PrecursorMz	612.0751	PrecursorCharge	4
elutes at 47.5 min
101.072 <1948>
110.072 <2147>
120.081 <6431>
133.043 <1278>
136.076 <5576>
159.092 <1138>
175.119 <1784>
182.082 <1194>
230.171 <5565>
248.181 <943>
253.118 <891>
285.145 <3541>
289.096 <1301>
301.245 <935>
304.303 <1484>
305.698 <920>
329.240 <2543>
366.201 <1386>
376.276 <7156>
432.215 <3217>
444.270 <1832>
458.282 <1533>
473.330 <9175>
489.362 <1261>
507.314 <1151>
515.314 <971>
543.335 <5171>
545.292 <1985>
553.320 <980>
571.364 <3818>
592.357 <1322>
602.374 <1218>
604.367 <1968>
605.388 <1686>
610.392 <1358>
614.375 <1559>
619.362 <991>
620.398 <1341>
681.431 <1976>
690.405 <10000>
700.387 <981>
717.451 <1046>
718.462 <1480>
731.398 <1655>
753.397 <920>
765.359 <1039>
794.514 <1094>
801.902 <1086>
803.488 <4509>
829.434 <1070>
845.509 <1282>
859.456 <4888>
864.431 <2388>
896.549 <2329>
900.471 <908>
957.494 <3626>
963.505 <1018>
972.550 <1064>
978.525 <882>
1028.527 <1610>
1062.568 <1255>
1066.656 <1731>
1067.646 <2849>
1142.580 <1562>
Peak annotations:
101.072,immonium Q
110.072,immonium H
120.081,immonium F
175.119,y1
230.171,tag ion
444.270,b2
543.335,b3
553.320,y4
690.405,b4
700.387,y5
765.359,y14++
803.488,b5
829.434,y6
900.471,y7
957.494,y8
1028.527,y9
1142.580,y10
Top hit: [TMT6plex]-DVVFLIDGSQNAGAEFQHIR
Confidence: near certain, 98%
Other contenders: none
Mods: a TMT 6/10/11-plex tag on the N-terminus; Error: +2.5 ppm; Matched intensity: 35%; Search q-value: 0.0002; Measured neutral mass: 2444.271 Da; Residues the ladder does not order: D1-V2, D7-Q10, Q17-I19

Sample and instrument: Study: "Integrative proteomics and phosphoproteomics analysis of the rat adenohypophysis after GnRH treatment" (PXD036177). The biological source of the sample is Rattus norvegicus. Recorded for this sample: material: adenohypophysis; multiplexed conditions: negative control and GnRH (gonadorelin) treated. Digestion protease: trypsin. Setup: Q Exactive HF, HCD.